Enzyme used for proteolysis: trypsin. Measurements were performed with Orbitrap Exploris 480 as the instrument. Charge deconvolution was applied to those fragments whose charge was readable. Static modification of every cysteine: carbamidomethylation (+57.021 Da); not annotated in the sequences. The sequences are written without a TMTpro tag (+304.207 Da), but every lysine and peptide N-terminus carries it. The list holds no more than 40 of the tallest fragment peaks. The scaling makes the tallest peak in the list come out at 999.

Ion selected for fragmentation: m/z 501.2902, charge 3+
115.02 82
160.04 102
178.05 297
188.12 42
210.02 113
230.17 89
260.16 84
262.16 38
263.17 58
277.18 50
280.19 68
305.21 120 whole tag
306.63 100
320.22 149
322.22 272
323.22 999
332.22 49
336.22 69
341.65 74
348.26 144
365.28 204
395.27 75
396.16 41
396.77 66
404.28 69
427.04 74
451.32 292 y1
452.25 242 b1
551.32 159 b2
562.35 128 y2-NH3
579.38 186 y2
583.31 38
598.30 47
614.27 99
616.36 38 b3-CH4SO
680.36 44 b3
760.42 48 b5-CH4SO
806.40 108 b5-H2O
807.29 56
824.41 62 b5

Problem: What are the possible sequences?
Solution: M(+15.99)VEGSVQK
Estimated probability: 99%

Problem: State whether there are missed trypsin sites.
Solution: There are none.